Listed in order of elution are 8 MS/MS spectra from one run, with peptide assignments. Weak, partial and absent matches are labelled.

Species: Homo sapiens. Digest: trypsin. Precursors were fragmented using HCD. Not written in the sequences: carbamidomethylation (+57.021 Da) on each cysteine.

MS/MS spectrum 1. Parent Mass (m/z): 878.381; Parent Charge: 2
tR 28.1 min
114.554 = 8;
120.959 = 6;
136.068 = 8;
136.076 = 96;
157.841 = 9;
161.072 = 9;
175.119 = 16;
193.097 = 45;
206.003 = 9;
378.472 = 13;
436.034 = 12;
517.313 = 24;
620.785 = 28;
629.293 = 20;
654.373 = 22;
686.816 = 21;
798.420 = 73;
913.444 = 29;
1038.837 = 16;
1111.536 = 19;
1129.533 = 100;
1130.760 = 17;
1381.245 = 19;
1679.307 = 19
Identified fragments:
mz,ion
136.076,imm. Y
175.119,y1
193.097,a2
517.313,y4
620.785,y11-NH3++
629.293,y11++
654.373,y5
686.816,y12++
798.420,y7
913.444,y8
1129.533,y10
Call: GYYN[+0.9840]QSEDGSHTLQR, probability 85%; or GYYNQ[+0.9840]SEDGSHTLQR, probability 15%
Positional isomers that this scan does not fully resolve.
Theoretical neutral mass: 1754.7496 Da
Explained intensity: 74%

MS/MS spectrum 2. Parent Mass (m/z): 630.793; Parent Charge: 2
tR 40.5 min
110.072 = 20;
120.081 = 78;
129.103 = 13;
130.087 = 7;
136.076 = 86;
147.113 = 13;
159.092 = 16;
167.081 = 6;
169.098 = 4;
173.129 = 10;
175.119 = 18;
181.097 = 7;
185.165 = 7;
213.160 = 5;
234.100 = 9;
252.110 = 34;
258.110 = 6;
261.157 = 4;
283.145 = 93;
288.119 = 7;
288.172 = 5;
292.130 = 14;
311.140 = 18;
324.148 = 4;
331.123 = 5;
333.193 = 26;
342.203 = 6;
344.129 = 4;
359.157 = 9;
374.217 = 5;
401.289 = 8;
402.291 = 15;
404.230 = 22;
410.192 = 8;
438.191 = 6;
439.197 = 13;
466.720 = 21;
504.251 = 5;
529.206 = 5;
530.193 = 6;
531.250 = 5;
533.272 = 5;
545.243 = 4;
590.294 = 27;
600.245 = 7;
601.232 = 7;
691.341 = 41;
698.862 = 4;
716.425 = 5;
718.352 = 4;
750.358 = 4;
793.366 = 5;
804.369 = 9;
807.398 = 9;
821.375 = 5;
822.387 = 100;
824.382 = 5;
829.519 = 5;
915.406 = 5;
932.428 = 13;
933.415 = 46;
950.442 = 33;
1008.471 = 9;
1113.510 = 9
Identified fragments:
mz,ion
120.081,imm. F
129.103,y1-H2O
130.087,y1-NH3
136.076,imm. Y
147.113,y1
159.092,imm. W
258.110,int(GEA)
283.145,a2
288.119,int(TGE)
292.130,int(YQ)
311.140,b2
333.193,y2
359.157,int(TGEA)
404.230,y3
439.197,b3
466.720,y8-H2O++
533.272,y4
590.294,y5
691.341,y6
804.369,y7-H2O
822.387,y7
932.428,y8-H2O
933.415,y8-NH3
950.442,y8
1113.510,y9
Call: FYQMTGEAWK, probability 99%
Theoretical neutral mass: 1259.5645 Da
Explained intensity: 72%

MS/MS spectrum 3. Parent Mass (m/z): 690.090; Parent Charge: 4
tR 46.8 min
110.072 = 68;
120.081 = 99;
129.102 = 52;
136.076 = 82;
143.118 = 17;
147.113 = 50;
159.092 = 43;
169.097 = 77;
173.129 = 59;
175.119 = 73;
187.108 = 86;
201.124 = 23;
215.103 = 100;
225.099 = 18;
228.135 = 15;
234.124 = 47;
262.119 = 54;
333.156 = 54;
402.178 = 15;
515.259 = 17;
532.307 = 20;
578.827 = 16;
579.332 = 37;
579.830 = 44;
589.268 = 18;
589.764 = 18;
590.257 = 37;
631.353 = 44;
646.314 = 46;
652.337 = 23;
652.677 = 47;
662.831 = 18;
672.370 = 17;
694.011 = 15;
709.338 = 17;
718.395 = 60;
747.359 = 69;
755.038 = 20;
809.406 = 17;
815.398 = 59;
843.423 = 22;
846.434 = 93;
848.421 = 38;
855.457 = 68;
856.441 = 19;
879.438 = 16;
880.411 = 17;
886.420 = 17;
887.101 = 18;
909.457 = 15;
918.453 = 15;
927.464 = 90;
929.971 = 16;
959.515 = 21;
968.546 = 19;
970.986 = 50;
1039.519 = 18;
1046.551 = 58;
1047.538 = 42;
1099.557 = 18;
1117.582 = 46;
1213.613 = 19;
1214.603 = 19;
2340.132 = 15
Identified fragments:
mz,ion
110.072,imm. H
129.102,y1-H2O
136.076,imm. Y
147.113,y1
159.092,imm. W
187.108,a2
215.103,b2
402.178,int(WSQ)
532.307,y5
662.831,y11-NH3++
718.395,y6
843.423,y15++
855.457,y7
886.420,y24+++
918.453,y17-H2O++
927.464,y17++
968.546,y8
970.986,y18++
1039.519,y19++
1099.557,y9
1213.613,y10
Call: VDVYTTHSPAGTSVQNMLHWSQAVK isolated at M+1, probability 85%
Theoretical neutral mass: 2755.3388 Da
Explained intensity: 38%

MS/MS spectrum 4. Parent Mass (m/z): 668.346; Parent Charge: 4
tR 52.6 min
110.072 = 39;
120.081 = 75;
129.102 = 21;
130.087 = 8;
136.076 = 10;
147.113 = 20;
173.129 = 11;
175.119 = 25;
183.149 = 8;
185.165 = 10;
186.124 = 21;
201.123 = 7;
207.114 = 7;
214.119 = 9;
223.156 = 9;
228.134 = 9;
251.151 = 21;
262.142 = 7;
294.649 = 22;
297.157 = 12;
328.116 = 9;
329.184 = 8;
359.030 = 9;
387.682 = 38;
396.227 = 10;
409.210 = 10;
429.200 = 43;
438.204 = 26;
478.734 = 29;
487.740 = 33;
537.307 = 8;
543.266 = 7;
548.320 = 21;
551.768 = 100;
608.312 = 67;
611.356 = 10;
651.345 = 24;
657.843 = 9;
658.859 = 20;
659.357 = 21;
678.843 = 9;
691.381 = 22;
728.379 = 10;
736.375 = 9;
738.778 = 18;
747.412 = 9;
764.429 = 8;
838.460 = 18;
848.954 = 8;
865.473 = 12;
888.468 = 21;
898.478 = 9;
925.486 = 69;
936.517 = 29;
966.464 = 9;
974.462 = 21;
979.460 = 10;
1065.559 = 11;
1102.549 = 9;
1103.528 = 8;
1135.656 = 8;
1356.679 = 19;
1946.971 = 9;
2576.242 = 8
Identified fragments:
mz,ion
110.072,imm. H
120.081,imm. F
129.102,y1-H2O
130.087,y1-NH3
147.113,y1
173.129,int(TV-CO)
201.123,int(TV)
223.156,a2
228.134,int(VQ)
251.151,b2
262.142,y2
294.649,b5++
329.184,int(TVQ)
387.682,b7++
409.210,y3
429.200,b8-H2O++
438.204,b8++
478.734,b9-H2O++
487.740,b9++
537.307,y4
551.768,b10++
608.312,b11++
651.345,y5
657.843,b12++
678.843,y12++
728.379,y13++
747.412,y6-NH3
764.429,y6
848.954,y15++
865.473,y7
898.478,y16++
936.517,y8
974.462,b9
1065.559,y9
1356.679,y12
Call: HLAEHADTVQLVSGFEATINKFDK, probability 99%
Theoretical neutral mass: 2669.3449 Da
Explained intensity: 65%

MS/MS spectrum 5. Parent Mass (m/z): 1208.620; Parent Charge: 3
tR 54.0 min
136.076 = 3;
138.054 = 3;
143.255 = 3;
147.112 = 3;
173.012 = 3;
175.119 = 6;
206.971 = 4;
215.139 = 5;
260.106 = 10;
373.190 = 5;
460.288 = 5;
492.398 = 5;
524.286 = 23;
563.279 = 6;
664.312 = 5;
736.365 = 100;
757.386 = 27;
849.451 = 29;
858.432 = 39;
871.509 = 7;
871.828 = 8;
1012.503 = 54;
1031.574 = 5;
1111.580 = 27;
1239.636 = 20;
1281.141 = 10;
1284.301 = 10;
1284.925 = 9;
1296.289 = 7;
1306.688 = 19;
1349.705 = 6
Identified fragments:
mz,ion
136.076,imm. Y
175.119,y1
215.139,int(TL)
524.286,y4
736.365,y6
757.386,b7
849.451,y7
858.432,b8
1012.503,y8
1111.580,y9
1239.636,y10
Call: SDRIDAVTPTLGSSNNQLNSSLLQVYIPDYSVR isolated at M+1, probability 75%

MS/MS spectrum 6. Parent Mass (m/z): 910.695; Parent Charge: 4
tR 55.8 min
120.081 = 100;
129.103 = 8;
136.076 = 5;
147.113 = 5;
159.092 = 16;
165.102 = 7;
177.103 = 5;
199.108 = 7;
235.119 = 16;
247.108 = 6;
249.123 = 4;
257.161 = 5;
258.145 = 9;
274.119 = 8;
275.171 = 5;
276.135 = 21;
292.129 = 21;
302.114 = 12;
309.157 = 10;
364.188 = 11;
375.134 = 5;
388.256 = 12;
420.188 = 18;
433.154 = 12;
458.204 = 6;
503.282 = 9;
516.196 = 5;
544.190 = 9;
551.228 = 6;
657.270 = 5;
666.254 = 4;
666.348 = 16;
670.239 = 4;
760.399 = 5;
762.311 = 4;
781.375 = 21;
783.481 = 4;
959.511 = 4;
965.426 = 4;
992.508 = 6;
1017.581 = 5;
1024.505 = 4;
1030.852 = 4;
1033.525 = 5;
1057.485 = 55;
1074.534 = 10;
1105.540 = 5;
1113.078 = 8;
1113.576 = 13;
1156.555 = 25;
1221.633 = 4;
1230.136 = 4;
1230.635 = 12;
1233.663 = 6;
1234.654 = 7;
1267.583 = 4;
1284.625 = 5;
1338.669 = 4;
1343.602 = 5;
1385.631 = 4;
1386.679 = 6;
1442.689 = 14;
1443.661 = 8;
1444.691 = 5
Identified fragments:
mz,ion
120.081,imm. F
129.103,y1-H2O
136.076,imm. Y
147.113,y1
159.092,imm. W
199.108,int(PT)
235.119,int(PH)
249.123,int(TF)
257.161,y2-H2O
258.145,y2-NH3
274.119,b3-H2O
275.171,y2
276.135,int(FQ)
292.129,b3
302.114,int(DW)
375.134,int(QMD)
388.256,y3
420.188,b4
433.154,int(MDW)
503.282,y4
551.228,b5
666.254,b6
666.348,y5
781.375,y6
965.426,b8
1057.485,y8
1113.078,y19++
1113.576,y19++ iso1
1156.555,y9
1221.633,y21-NH3++
1230.136,y21++
1230.635,y21++ iso1
1267.583,y10-NH3
1284.625,y10
1442.689,y12
Call: SGFQMDWLSEPHPVKPTFIGTQVFEDYDLQK, probability 99%
Theoretical neutral mass: 3638.7392 Da
Explained intensity: 74%

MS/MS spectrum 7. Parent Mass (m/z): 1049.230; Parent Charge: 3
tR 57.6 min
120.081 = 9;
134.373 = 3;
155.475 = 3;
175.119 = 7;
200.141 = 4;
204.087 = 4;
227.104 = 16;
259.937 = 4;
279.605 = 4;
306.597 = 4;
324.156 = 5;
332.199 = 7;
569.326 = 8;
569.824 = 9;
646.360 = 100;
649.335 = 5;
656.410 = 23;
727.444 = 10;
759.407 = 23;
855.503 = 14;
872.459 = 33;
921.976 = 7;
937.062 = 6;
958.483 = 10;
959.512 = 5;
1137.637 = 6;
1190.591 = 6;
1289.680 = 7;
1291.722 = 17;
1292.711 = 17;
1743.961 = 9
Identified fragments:
mz,ion
120.081,imm. F
175.119,y1
227.104,int(PE)
324.156,int(PPE)
332.199,b3
569.326,y13++
569.824,y13++ iso1
646.360,y15++
656.410,y6
727.444,y7
759.407,y17++
855.503,y9
872.459,y19++
921.976,y20++
1137.637,y13
1190.591,b11
1291.722,y15
Call: LAFLPPEATYSLVPEPEPGPGGAGAAPLGTLR, probability 90%
Theoretical neutral mass: 3144.6496 Da
Explained intensity: 78%

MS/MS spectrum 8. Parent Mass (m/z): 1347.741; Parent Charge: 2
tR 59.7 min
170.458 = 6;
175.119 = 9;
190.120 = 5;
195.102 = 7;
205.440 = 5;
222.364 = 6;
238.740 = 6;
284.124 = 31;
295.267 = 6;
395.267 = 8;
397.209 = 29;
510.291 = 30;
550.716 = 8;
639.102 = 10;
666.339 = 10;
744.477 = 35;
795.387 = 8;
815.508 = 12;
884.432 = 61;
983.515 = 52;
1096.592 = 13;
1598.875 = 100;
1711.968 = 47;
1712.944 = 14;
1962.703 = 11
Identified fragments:
mz,ion
175.119,y1
284.124,b3
395.267,int(PALL)
397.209,b4
510.291,b5
666.339,b7-H2O
744.477,y6
795.387,b8-H2O
815.508,y7
884.432,b9
983.515,b10
1096.592,b11
1598.875,y14
1711.968,y15
Call: DPALLSSEAVLPDLTDELAPVFLLR, probability 90%
Theoretical neutral mass: 2693.4527 Da
Explained intensity: 84%